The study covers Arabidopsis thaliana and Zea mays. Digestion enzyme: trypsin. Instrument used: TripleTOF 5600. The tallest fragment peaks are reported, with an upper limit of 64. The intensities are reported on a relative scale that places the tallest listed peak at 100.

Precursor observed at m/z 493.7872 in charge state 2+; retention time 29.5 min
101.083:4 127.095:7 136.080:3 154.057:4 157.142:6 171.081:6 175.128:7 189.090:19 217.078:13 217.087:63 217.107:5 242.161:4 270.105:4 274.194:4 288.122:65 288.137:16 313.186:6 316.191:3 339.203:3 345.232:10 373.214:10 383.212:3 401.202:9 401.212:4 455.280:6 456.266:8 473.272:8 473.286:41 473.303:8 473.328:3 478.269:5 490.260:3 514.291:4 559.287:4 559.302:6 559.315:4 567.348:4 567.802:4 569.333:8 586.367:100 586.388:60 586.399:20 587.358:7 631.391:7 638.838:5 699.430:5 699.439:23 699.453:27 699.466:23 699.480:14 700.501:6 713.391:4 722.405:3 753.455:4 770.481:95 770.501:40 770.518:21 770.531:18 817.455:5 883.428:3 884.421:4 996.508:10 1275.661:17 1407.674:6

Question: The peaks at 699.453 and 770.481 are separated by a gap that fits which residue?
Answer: Gap: 71.028 | Match: alanine (A) | Residue mass: 71.037

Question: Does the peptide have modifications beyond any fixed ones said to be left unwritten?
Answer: No, there is none to report.

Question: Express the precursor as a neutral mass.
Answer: 985.560 Da, i.e. (m/z − 1.00728) × 2.

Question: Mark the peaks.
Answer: 274.19 y2 | 345.23 y3 | 473.29 y4 | 586.37 y5 | 699.45 y6 | 770.48 y7 | 217.08 b2 | 288.12 b3 | 401.20 b4 | 514.29 b5 | 713.39 b7 | 455.28 y4-H2O | 456.27 y4-NH3 | 569.33 y5-NH3 | 753.46 y7-NH3 | 270.11 b3-H2O | 189.09 a2 | 373.21 a4 | 313.19 internal LQA

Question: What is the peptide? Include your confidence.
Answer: SEAILQAVR 0.99

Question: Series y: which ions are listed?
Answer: y2, y3, y4, y5, y6 and y7.

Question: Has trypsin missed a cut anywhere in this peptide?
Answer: None were missed.

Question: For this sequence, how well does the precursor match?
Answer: The calculated m/z comes out at 493.7851, for an error of +4.3 ppm.

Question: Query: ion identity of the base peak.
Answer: m/z 586.367 is labelled y5, which refers to the last 5 residues (LQAVR), charge 1+.